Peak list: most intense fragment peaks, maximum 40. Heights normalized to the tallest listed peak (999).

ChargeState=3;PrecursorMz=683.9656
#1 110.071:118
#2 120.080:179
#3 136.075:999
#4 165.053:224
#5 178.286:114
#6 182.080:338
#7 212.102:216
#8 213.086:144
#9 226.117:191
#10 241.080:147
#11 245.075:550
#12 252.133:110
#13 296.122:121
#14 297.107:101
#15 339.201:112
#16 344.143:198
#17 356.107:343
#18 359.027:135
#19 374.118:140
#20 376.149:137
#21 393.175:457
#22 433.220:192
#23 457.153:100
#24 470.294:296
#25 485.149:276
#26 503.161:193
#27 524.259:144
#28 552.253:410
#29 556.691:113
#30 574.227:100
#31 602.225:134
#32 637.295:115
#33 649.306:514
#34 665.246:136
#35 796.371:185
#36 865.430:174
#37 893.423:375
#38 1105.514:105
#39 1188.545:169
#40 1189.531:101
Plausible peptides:
- EEDEVYPPGPYHPFPNY, 0.99
Formula: C97H124N20O30 | Calculated monoisotopic mass: 2048.8792 Da | Precursor mass error: -2.1 ppm | Bond coverage: 8 of 16 | Source protein: Neurosecretory protein VGF (VGF, O15240) | Species: Homo sapiens | Measured neutral mass: 2048.875 Da | Order taken from the database: E1-D3, Y6-P7, P8-H12, P13-F14
Fragment matches:
ion	m/z
H immonium	110.071
F immonium	120.080
Y immonium	136.075
y1	182.080
int(PN)	212.102
b2-H2O	241.080
int(ED)	245.075
int(PPG)	252.133
y2	296.122
int(DEV)	344.143
b3-H2O	356.107
b3	374.118
y3-NH3	376.149
y3	393.175
b4-H2O	485.149
b4	503.161
int(PGPYH)	552.253
b5	602.225
y5	637.295
int(PPGPYH)	649.306
y10	1188.545

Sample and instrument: The origin of the sample is Homo sapiens. Experimental condition: material: conditioned medium; strain: leader subpopulation. enzyme=trypsin. Instrument: Thermo Orbitrap Fusion Lumos Tribrid; fragmentation: HCD.